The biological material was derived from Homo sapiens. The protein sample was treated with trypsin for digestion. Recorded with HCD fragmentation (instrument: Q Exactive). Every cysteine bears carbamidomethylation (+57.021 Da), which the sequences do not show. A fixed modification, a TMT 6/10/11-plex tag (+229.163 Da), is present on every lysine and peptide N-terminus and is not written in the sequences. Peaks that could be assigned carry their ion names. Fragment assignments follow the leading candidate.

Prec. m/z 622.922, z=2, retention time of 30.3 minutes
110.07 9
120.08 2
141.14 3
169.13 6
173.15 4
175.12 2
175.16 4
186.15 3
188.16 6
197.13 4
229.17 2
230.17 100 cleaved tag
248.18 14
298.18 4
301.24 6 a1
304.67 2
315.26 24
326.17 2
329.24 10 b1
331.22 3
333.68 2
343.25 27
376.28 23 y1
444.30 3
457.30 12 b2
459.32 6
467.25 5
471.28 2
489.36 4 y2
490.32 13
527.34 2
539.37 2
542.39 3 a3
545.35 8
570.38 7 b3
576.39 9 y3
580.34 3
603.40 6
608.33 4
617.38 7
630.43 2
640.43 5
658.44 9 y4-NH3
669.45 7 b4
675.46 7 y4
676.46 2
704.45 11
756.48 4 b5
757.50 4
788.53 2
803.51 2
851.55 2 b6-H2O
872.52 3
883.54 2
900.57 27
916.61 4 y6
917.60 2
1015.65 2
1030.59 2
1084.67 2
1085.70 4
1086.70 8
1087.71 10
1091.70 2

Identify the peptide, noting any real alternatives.
VQIVSIK
Match probability: 0.99
Not ruled out: -

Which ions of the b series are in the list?
b1, b2, b3, b4 and b5.

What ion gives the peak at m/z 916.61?
Ion y6 is the peak at m/z 916.61: the last 6 residues (QIVSIK), charge 1+.